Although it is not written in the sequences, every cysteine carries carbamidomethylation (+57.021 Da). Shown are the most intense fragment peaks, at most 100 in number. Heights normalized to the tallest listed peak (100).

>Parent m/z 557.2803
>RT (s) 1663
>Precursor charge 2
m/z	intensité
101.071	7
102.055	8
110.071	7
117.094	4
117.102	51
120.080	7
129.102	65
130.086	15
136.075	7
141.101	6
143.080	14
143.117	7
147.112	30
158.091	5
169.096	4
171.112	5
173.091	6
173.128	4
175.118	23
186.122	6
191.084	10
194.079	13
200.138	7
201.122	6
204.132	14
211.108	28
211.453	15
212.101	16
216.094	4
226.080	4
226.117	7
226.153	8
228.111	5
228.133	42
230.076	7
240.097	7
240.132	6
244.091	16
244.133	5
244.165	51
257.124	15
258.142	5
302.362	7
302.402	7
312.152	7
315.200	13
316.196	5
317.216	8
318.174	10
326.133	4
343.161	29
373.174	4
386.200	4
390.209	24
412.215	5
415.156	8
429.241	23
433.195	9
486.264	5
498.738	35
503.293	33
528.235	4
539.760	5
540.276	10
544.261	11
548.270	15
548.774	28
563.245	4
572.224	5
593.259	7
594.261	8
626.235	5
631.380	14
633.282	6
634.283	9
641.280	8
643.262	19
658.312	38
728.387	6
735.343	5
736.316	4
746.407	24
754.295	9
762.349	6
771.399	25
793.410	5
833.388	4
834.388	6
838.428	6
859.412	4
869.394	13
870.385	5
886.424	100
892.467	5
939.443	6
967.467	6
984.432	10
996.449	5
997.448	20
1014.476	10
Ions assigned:
| m/z | ion |
|---|---|
| 101.071 | immonium Q |
| 129.102 | y1-H2O |
| 130.086 | y1-NH3 |
| 141.101 | internal AP-CO |
| 147.112 | y1 |
| 169.096 | internal AP |
| 200.138 | a2 |
| 211.108 | b2-NH3 |
| 216.094 | internal QD-CO |
| 226.153 | y2-H2O |
| 228.133 | b2 |
| 230.076 | internal ND |
| 244.091 | internal QD |
| 244.165 | y2 |
| 315.200 | y3 |
| 326.133 | b3-NH3 |
| 343.161 | b3 |
| 386.200 | y7^2 |
| 412.215 | y4-NH3 |
| 415.156 | internal NDNA |
| 429.241 | y4 |
| 498.738 | y9-H2O^2 |
| 544.261 | y5 |
| 548.270 | p-H2O^2 |
| 548.774 | p-NH3^2 |
| 641.280 | y6-NH3 |
| 658.312 | y6 |
| 771.399 | y7 |
| 869.394 | y8-NH3 |
| 870.385 | b8 |
| 886.424 | y8 |
| 939.443 | a9 |
| 967.467 | b9 |
| 996.449 | y9-H2O |
| 997.448 | y9-NH3 |
| 1014.476 | y9 |
Peptide matches:
1. VQDINDNAPK (prob. 0.99)
Chemical formula: C46H76N14O18; Monoisotopic mass: 1112.5462 Da; Bond coverage: 9 of 9; Observed mass: 1112.546 Da; Order taken from the database: none

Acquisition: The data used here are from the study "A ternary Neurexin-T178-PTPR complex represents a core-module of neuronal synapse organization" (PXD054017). Species listed for the study: Mus musculus and Rattus norvegicus. The enzyme used for digestion was trypsin. MS2 fragmentation method: HCD.